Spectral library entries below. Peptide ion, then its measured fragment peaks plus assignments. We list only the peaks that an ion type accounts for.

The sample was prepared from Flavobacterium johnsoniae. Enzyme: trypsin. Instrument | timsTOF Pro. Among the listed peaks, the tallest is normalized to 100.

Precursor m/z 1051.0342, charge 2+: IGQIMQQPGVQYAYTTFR
299.169; 10 (b(3))
412.249; 20 (b(4))
524.275; 24 (y(4))
543.292; 16 (b(5))
671.360; 35 (b(6))
687.345; 7 (y(5))
758.385; 14 (y(6))
781.397; 21 (b(7)-H2O)
782.372; 6 (b(7)-NH3)
799.416; 100 (b(7))
901.946; 16 (y(15)++)
921.438; 19 (y(7))
1042.007; 39 (p-H2O++)
1180.611; 10 (b(11))
1302.657; 39 (y(11))
1430.716; 6 (y(12))
1431.723; 6 (y(12) 13C)
1558.774; 5 (y(13))
1560.763; 5 (b(14)-NH3)
Certainty: 0.99

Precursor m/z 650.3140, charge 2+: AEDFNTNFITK
201.088; 22 (b(2))
316.115; 36 (b(3))
392.148; 9 (internal EDF)
463.180; 15 (b(4))
541.771; 13 (y(9)-NH3++)
622.367; 43 (y(5))
723.407; 100 (y(6))
820.423; 17 (y(7)-NH3)
837.451; 63 (y(7))
984.502; 46 (y(8))
1034.468; 9 (b(9)-H2O)
1099.540; 77 (y(9))
Certainty: 0.99

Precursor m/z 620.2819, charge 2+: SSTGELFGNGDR
288.120; 24 (internal TGE)
518.233; 100 (y(5))
524.743; 43 (y(10)-NH3++)
533.243; 29 (y(10)++)
567.762; 47 (y(11)-H2O++)
665.294; 79 (y(6))
778.386; 59 (y(7))
779.367; 25 (b(8))
907.441; 18 (y(8))
964.444; 80 (y(9))
1065.485; 28 (y(10))
Certainty: 0.99

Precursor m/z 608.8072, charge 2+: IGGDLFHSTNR
272.138; 2 (y(2)-NH3)
289.159; 2 (y(2))
343.161; 6 (b(4))
390.209; 2 (y(3))
428.727; 1 (y(7)-H2O++)
437.728; 1 (y(7)++)
459.235; 1 (y(4)-H2O)
477.241; 3 (y(4))
523.749; 2 (y(9)++)
552.271; 8 (y(10)++)
599.809; 1 (p-H2O++)
600.294; 2 (p-NH3++)
614.304; 10 (y(5))
761.374; 5 (y(6))
827.400; 1 (b(8))
874.463; 7 (y(7))
989.472; 1 (y(8))
1103.518; 2 (y(10))
1216.606; 100 (p)
Certainty: 0.99